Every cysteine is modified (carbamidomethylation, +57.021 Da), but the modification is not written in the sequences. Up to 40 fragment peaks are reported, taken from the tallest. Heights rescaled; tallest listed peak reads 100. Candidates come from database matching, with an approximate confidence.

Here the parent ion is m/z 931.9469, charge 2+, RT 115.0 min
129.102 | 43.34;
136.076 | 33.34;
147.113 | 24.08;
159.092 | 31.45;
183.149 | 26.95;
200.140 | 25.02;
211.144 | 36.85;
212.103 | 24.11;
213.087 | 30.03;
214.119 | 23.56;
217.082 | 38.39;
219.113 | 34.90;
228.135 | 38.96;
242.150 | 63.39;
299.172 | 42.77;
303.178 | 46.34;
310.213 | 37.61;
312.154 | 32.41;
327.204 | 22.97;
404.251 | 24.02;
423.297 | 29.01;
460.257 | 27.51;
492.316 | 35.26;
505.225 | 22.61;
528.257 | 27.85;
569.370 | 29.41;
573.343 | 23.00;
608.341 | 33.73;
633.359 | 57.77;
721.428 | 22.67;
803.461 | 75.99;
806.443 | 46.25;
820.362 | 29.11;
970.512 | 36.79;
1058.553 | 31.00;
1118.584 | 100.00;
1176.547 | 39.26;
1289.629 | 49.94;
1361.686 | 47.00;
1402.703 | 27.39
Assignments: 147.113 = y(1), 404.251 = y(4), 633.359 = y(6), 803.461 = y(8), 1118.584 = y(10), 1361.686 = y(12), 217.082 = b(2), 129.102 = y(1)-18, 159.092 = W immonium
Candidates, best first:
- TDVGEGWWEGITQSGIK: 90%
Mods: none
Elemental formula: C83H123N21O28
Monoisotopic mass: 1861.8846 Da
Share of listed intensity explained: 30%
Bonds covered: 7 of 16
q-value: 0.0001
Order not shown by the fragments: T1-D2, V3-E5, G6-W7, W8-E9, G10-I11, T12-Q13, S14-I16

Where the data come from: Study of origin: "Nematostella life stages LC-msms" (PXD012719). Sample source (organism): Nematostella vectensis. Protease for the digest: trypsin. Instrument: Q Exactive, HCD.